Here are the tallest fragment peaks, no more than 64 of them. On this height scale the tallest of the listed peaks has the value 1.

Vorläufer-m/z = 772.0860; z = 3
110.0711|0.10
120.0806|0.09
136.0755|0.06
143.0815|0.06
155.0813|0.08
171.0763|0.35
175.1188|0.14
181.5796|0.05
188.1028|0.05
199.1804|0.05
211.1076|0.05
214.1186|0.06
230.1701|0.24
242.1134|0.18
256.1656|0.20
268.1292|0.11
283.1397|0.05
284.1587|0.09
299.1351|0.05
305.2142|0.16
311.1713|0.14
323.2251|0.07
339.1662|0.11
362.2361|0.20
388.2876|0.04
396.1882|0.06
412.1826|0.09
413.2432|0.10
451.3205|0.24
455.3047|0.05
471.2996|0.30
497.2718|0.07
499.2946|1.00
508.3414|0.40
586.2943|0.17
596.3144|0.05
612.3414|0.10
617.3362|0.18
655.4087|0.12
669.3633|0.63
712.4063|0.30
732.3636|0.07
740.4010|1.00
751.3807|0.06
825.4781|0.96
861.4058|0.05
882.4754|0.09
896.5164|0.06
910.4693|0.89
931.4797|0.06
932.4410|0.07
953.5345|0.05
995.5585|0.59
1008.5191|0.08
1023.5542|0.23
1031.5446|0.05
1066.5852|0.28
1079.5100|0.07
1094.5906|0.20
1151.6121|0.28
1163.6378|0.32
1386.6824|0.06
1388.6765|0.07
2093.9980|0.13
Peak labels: 110.0711 immonium H; 120.0806 immonium F; 143.0815 P[+15.9949]G-CO internal; 155.0813 GP internal; 171.0763 P[+15.9949]G internal; 211.1076 PP[+15.9949] internal; 242.1134 P[+15.9949]GA internal; 268.1292 GPP[+15.9949] internal; 284.1587 P[+15.9949]GI internal; 299.1351 GAP[+15.9949]G internal; 305.2142 cleaved tag; 339.1662 AGPP[+15.9949] internal; 362.2361 b1; 412.1826 P[+15.9949]GAP[+15.9949]G internal; 413.2432 y5++; 451.3205 y1; 471.2996 a2; 499.2946 b2; 508.3414 y2; 612.3414 b3; 655.4087 y3; 669.3633 b4; 712.4063 a5; 740.4010 b5; 825.4781 y5; 882.4754 a7; 896.5164 y6; 910.4693 b7; 953.5345 y7; 995.5585 a8; 1023.5542 b8; 1066.5852 y8; 1094.5906 b9; 1151.6121 b10; 1163.6378 y9
Best hit: [+304.2071]-GHP[+15.9949]GAP[+15.9949]GIAGPP[+15.9949]GAP[+15.9949]GFGK[+304.2071], probability 75%
Precursor neutral mass: 2313.236 Da

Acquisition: The sample comes from Mus musculus. Conditions of this sample: material: chondrocytes; extract: total protein (unenriched); fraction: 08. Proteins were subjected to digestion with trypsin. Recorded on Orbitrap Fusion Lumos.